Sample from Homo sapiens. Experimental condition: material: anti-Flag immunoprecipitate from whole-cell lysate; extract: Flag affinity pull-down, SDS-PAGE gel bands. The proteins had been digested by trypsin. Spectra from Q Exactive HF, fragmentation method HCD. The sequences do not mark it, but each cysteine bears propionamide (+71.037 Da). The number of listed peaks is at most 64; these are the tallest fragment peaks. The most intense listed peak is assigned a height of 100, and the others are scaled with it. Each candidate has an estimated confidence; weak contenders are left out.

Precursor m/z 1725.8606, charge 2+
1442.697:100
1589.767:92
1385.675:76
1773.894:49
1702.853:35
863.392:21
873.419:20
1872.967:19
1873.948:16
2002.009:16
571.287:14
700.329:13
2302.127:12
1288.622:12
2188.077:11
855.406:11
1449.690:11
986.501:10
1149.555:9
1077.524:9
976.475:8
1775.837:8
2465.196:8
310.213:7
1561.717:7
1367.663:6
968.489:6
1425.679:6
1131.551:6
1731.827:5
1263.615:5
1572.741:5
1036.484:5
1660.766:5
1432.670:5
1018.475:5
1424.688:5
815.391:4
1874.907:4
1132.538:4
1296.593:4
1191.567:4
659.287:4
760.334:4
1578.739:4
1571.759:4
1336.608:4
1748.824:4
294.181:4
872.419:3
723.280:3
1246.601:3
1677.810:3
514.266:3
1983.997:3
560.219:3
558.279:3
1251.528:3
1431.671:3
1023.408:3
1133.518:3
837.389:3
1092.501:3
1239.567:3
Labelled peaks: y2+ +FK at 294.181, y4+ +GY at 514.266, y5+ +G at 571.287, y6+ +E at 700.329, y7+ +Y at 863.392, y8+ +L at 976.475, y9+ +T at 1077.524, y10+ +N at 1191.567, y11+ +P at 1288.622, y12+ +P at 1385.675, y13+ +G at 1442.697, y14+ +F at 1589.767, y15+ +I at 1702.853, y16+ +A at 1773.894, y17+ +V at 1872.967, y18+ +E at 2002.009, y19+ +W at 2188.077, y20+ +N at 2302.127, y21+ +Y at 2465.196, b8+ at 873.419, b9+ +L at 986.501, b10+ +Y at 1149.555, b11+ +N at 1263.615, b12+ +W at 1449.690, b13+ +E at 1578.739, b14+ +V at 1677.810, b15+ +A at 1748.824, y12-H2O+ at 1367.663, y13-H2O+ at 1424.688, y13-NH3+ at 1425.679, y14-H2O+ at 1571.759, y14-NH3+ at 1572.741, y18-H2O+ at 1983.997, b3-H2O+ at 310.213, b8-H2O+ at 855.406, b9-H2O+ at 968.489, b10-H2O+ at 1131.551, b11-NH3+ at 1246.601, b12-H2O+ at 1431.671, b12-NH3+ at 1432.670, b13-NH3+ at 1561.717, b14-NH3+ at 1660.766, b15-NH3+ at 1731.827
Proposed sequence: ITLVDESDLYNWEVAIFGPPNTLYEGGYFK, probability 90%
Modifications: none | Formula: C163H232N34O49 | Matched intensity: 88% | Backbone bonds with an ion: 20 of 29 | Observed mass: 3449.707 Da | Order taken from the database: I1-D8, G27-Y28, F29-K30